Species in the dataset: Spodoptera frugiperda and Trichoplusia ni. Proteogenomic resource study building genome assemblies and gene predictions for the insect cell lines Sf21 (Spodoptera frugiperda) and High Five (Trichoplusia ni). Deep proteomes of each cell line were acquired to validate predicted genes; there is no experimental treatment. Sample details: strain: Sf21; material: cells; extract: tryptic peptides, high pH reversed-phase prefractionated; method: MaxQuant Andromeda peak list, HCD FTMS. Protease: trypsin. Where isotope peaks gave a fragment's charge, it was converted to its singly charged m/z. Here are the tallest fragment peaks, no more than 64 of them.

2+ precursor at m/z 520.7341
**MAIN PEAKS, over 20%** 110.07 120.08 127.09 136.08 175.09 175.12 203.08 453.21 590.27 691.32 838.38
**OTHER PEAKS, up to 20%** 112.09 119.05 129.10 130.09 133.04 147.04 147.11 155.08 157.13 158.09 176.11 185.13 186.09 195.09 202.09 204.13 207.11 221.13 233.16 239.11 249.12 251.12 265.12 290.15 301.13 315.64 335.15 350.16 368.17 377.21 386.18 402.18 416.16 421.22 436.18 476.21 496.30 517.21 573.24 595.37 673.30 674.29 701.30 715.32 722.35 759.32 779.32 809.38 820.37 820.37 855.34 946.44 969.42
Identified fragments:
mz,ion
175.12,y1 +R
290.15,y2 +D
453.21,y3 +Y
590.27,y4 +H
691.32,y5 +T
838.38,y6 +F
969.42,y7 +M
203.08,b2 +AM
350.16,b3 +F
158.09,y1-NH3
436.18,y3-NH3
573.24,y4-NH3
673.30,y5-H2O
674.29,y5-NH3
820.37,y6-H2O
476.21,y7-H2O++
175.09,a2
221.13,int. FT-CO
239.11,int. TH
249.12,int. FT
301.13,int. HY
368.17,int. FTH-H2O
386.18,int. FTH
402.18,int. THY
416.16,int. HYD
110.07,immonium H
112.09,immonium R-NH3
120.08,immonium F
136.08,immonium Y
Best candidate: AMFTHYDR
Est. probability: 99%
Molecular formula: C46H65N13O13S | Theoretical neutral mass: 1039.4546 Da | Error: -0.9 ppm | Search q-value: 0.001 | Observed mass: 1039.454 Da